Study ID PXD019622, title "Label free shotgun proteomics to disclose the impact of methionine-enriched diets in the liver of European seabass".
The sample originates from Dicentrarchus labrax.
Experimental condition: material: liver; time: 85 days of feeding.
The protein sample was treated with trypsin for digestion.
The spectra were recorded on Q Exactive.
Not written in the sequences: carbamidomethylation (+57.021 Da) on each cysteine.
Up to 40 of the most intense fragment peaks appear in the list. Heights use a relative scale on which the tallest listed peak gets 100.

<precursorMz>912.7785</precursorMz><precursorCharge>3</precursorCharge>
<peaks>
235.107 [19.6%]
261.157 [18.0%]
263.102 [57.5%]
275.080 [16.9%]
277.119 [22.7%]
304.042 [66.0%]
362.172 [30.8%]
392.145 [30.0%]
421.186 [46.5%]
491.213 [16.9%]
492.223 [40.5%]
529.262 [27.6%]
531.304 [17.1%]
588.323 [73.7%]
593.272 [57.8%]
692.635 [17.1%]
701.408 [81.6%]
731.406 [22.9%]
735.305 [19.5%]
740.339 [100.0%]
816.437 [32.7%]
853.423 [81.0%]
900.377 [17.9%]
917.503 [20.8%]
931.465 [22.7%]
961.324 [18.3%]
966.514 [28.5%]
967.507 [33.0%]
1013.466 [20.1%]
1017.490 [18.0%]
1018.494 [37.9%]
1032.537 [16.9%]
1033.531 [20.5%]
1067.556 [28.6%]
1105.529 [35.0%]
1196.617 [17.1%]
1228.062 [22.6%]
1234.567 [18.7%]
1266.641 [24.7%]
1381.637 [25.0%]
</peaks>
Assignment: FDVFEDFISPTTAAQTLLFTACNK
Chance of being right: 0.99
Modified residues: only the fixed ones
Chemical formula: C125H186N28O39S
Mass error: -0.6 ppm
Explained intensity: 53%
Bonds covered: 13 of 23
Source protein: Importin 7 (ipo7, A0A8C4EP22)
Residues: 380-403
Organism: Dicentrarchus labrax
Measured neutral mass: 2735.314 Da
Stretches of unproven order: F1-D2, F4-F7, S9-A13, A14-Q15, N23-K24
Peak identities:
<peaks>
235.107 [19.6%] "a_2"
261.157 [18.0%] "y_2"
263.102 [57.5%] "b_2"
275.080 [16.9%] "int CN"
277.119 [22.7%] "int FE"
304.042 [66.0%] "n/a"
362.172 [30.8%] "b_3"
392.145 [30.0%] "int FED"
421.186 [46.5%] "y_3"
491.213 [16.9%] "int DVFE"
492.223 [40.5%] "y_4"
529.262 [27.6%] "n/a"
531.304 [17.1%] "n/a"
588.323 [73.7%] "n/a"
593.272 [57.8%] "y_5"
692.635 [17.1%] "n/a"
701.408 [81.6%] "n/a"
731.406 [22.9%] "n/a"
735.305 [19.5%] "b_6-H2O"
740.339 [100.0%] "y_6"
816.437 [32.7%] "n/a"
853.423 [81.0%] "y_7"
900.377 [17.9%] "b_7"
917.503 [20.8%] "n/a"
931.465 [22.7%] "n/a"
961.324 [18.3%] "n/a"
966.514 [28.5%] "y_8"
967.507 [33.0%] "n/a"
1013.466 [20.1%] "b_8"
1017.490 [18.0%] "n/a"
1018.494 [37.9%] "n/a"
1032.537 [16.9%] "n/a"
1033.531 [20.5%] "n/a"
1067.556 [28.6%] "y_9"
1105.529 [35.0%] "n/a"
1196.617 [17.1%] "n/a"
1228.062 [22.6%] "n/a"
1234.567 [18.7%] "n/a"
1266.641 [24.7%] "y_11"
1381.637 [25.0%] "b_12-H2O"
</peaks>